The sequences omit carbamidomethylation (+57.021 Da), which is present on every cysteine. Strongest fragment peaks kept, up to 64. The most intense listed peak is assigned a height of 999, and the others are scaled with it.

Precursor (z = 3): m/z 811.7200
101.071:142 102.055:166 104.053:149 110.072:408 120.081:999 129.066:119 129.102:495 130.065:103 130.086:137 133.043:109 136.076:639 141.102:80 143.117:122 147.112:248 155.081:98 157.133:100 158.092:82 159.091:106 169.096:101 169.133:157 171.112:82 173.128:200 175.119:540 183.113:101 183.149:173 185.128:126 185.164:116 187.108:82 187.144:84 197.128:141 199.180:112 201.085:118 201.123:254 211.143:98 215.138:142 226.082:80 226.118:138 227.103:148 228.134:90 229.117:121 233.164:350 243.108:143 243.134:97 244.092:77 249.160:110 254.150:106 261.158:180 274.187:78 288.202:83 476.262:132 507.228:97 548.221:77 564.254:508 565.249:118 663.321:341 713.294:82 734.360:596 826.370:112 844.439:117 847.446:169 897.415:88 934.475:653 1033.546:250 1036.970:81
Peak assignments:
y1+	175.12
y4+	507.23
y5+	564.25
y6+	663.32
y7+	734.36
y8+	847.45
y9+	934.48
y10+	1033.55
b2+	261.16
b5+	713.29
b6+	826.37
b7+	897.42
y1-NH3+	158.09
a2+	233.16
internal AV-CO	143.12
internal IA-CO	157.13
internal VS-H2O	169.10
internal AV	171.11
internal SI-CO	173.13
internal SI-H2O	183.11
internal IA	185.13
internal VS	187.11
internal AE	201.09
internal SI	201.12
internal IE-CO	215.14
internal AVG	228.13
internal QN	243.11
internal IE	243.13
immonium Q	101.07
immonium E	102.06
immonium M	104.05
immonium F	120.08
immonium C(cam)	133.04
immonium Y	136.08
Proposed sequence: FIECYIAEQNMVSIAVGCATR selected as M+1 (probable, 90%)
Modifications: only the fixed ones
Molecular formula: C104H166N28O33S3
Backbone bonds with an ion: 12 of 20
Protein's organism: Homo sapiens
Order not fixed by the main ion series: F1-I2, E3-Y5, E8-M11, C18-T20

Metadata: The sample material stems from Homo sapiens. The sample: material: peripheral blood mononuclear cells; treatment: untreated control; extract: cytoplasmic proteins; method: LC-MS/MS, Q Exactive. Enzyme: trypsin. Fragmentation = HCD.